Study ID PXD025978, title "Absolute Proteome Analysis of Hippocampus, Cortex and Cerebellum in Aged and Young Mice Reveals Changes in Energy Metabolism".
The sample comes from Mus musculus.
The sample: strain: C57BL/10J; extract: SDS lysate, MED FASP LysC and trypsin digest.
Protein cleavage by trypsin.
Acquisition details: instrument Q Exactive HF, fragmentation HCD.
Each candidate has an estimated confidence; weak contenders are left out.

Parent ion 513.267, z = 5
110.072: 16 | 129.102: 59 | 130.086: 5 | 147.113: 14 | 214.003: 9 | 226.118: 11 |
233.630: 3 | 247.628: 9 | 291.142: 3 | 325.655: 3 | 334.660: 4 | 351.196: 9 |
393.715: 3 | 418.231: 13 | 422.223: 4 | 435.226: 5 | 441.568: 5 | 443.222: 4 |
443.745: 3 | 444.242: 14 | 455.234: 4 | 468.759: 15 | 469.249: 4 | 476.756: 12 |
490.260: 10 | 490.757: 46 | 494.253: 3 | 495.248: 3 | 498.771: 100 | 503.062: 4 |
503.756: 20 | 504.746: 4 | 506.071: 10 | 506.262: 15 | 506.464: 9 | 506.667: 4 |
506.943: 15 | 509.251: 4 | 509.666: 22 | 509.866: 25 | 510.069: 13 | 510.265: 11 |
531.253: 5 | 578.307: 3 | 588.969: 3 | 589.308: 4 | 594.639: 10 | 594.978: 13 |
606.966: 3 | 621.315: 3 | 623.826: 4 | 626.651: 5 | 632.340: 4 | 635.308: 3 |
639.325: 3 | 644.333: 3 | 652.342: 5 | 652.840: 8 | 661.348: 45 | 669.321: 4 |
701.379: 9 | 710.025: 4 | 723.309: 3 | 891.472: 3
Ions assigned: {"147.113": "y1", "418.231": "y4", "701.379": "y7", "351.196": "y7^2+", "661.348": "y12^2+", "891.472": "y17^2+", "594.639": "y17^3+", "632.340": "y18^3+", "494.253": "b4", "247.628": "b4^2+", "291.142": "b5^2+", "334.660": "b6^2+", "621.315": "b12^2+", "129.102": "y1-18", "130.086": "y1-17", "652.342": "y12-18^2+", "652.840": "y12-17^2+", "325.655": "b6-18^2+", "509.666": "precursor-18^5+", "509.866": "precursor-17^5+", "110.072": "imm. H", "510.069": "precursor-17^5+ 13C", "510.265": "precursor-17^5+ 13C2", "594.978": "y17^3+ 13C"}
Leading candidate: AERHSSLSSSAKPERHTPVSPSSK
Est. probability: 90%
Not ruled out: -
Elemental formula: C106H176N36O38
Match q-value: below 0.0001
From protein: Ankyrin-2 (Ank2, Q8C8R3)
Position in protein: 1788-1811
Protein's organism: Mus musculus
Neutral mass: 2561.299 Da
Residues whose order the peaks leave open: A1-H4, S8-K12, P13-T17, P18-S20, P21-S23